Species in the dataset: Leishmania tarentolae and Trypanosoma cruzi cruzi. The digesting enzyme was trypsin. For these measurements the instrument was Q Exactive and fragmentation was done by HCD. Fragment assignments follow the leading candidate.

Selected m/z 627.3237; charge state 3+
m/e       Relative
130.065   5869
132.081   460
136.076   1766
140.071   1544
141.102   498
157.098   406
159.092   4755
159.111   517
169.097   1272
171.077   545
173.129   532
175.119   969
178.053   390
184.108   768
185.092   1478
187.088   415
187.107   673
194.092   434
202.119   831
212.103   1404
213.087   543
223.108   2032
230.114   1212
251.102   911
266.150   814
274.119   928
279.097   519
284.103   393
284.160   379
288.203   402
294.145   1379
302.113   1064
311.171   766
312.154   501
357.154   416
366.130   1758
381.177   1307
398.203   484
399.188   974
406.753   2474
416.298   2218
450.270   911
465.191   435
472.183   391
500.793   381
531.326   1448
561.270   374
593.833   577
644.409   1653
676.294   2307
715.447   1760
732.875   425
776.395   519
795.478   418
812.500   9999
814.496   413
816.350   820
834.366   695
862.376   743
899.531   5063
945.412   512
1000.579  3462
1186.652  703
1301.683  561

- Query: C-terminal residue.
  The residue is arginine (R).

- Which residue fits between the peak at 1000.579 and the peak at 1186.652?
  The step is 186.073; tryptophan (W) has residue mass 186.079 and matches it.

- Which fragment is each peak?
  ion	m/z
y1 +R	175.119
y2 +L	288.203
y3 +K	416.298
y4 +D	531.326
y5 +L	644.409
y6 +A	715.447
y7 +P	812.500
y7^2+	406.753
y8 +S	899.531
y8^2+	450.270
y9 +T	1000.579
y9^2+	500.793
y10 +W	1186.652
y10^2+	593.833
y11 +D	1301.683
y12^2+ +Y	732.875
y13^2+ +S	776.395
b2 +QT	230.114
y7-NH3	795.478
b2-H2O	212.103
b2-NH3	213.087
b3-H2O	311.171
b3-NH3	312.154
b4-H2O	398.203
b4-NH3	399.188
b5-H2O	561.270
b6-H2O	676.294
b7-H2O	862.376
a2	202.119
internal-PA-CO	141.102
internal-SP-CO	157.098
internal-VS-CO	159.111
internal-PA	169.097
internal-SP	185.092
internal-VS	187.107
internal-SY-CO	223.108
internal-SY	251.102
internal-DW-CO	274.119
internal-YD	279.097
internal-DW	302.113
internal-SYD	366.130
imm(Y)	136.076
imm(W)	159.092

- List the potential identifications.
  QTVSYDWTSPALDKLR
Confidence in the match: confident
Not ruled out: none found

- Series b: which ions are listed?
  b2.

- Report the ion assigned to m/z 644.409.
  m/z 644.409 is due to y5, that is, the last 5 residues (LDKLR), charge 1+.

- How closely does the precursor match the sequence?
  Theoretical m/z = 627.3231, thus error = +0.9 ppm.

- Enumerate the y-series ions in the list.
  y1, y2, y3, y4, y5, y6, y7, y8, y9, y10, y11, y12 and y13.